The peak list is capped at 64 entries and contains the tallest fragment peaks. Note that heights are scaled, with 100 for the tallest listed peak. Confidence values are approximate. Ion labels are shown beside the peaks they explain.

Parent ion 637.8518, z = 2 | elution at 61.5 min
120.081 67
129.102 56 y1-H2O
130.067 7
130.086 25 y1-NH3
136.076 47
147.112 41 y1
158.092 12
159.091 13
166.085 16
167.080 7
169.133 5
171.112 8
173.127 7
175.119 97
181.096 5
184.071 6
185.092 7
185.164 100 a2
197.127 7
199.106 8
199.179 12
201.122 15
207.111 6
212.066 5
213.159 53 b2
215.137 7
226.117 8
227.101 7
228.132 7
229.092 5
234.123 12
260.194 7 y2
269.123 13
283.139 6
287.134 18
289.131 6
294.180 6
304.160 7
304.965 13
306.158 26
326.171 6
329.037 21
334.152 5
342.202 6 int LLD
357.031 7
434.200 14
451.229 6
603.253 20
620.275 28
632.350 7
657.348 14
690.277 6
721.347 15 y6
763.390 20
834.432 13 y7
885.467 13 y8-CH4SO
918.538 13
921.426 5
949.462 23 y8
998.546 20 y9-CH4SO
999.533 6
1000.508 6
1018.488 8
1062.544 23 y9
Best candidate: VLLDLDM[Oxidation]QAIK
Certainty: high, 99%
Mods: oxidation on M7
Elemental formula: C56H99N13O18S
Theoretical neutral mass: 1273.6952 Da
Explained intensity: 36%
Bond coverage: 6 of 10
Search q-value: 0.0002
Protein's organism: Mus musculus
Neutral mass: 1273.689 Da

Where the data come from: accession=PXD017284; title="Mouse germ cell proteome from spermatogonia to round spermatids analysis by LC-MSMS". The sample originates from Mus musculus. Sample conditions: material: male germ cells; fraction: fraction 3. The enzyme used for digestion was trypsin. Spectra from Q Exactive HF, fragmentation method HCD.